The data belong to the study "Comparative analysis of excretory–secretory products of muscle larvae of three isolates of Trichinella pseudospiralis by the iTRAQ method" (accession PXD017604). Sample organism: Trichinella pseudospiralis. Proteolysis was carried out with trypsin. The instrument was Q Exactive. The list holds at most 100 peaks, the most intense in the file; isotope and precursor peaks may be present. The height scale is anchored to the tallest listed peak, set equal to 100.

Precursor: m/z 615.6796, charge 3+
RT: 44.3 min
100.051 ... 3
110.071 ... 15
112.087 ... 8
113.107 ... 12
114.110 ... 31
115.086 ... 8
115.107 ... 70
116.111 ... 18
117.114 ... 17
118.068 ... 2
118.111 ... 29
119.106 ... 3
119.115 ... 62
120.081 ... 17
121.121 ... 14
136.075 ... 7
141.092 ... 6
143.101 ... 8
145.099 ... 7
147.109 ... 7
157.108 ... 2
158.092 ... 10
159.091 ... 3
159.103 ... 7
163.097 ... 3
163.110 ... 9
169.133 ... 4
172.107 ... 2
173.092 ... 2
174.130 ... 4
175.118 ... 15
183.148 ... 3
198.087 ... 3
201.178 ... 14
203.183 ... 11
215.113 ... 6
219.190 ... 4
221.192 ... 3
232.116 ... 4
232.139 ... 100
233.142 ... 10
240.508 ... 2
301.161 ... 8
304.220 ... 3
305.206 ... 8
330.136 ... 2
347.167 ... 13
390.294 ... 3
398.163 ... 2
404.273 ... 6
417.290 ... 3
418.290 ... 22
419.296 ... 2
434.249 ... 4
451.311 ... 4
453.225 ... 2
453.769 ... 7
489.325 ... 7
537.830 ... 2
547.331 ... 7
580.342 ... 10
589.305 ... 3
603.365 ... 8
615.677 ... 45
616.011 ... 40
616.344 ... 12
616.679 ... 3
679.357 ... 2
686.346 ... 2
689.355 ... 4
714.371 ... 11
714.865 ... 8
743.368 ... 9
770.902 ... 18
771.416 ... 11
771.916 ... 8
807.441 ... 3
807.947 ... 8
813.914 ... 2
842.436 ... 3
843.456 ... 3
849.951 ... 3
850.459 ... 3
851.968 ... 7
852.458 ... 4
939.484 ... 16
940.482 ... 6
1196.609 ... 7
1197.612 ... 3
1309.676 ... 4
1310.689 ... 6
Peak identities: 175.118 is y1 +R, 232.139 is y2 +G, 347.167 is y3 +N[Deamidated], 589.305 is y5 +LE, 686.346 is y6 +P, 743.368 is y7 +G, 842.436 is y8 +V, 939.484 is y9 +P, 714.371 is y13^2, 418.290 is b1 +[iTRAQ8plex]-I, 489.325 is b2 +A, 603.365 is b3 +N, 453.769 is b5^2 +FR, 580.342 is b8^2 +PVG, 807.441 is b12^2, 157.108 is y1-H2O, 158.092 is y1-NH3, 215.113 is y2-NH3, 330.136 is y3-NH3, 390.294 is a1, 615.677 is precursor^3, 112.087 is Imm-R-NH3, 113.107 is reporter, 114.110 is reporter, 115.107 is reporter, 116.111 is reporter, 117.114 is reporter, 118.111 is reporter, 119.106 is reporter, 119.115 is reporter, 121.121 is reporter, 233.142 is y2+i, 419.296 is b1+i, 616.011 is precursor^3+i, 616.344 is precursor^3+2i, 616.679 is precursor^3+3i, 940.482 is y9+i
Assignment: [iTRAQ8plex]-IANFRPVGPLEN[Deamidated]GR
Est. probability: 99%
Calculated mass: 1844.0211 Da; Residues whose order the peaks leave open: F4-R5, L10-E11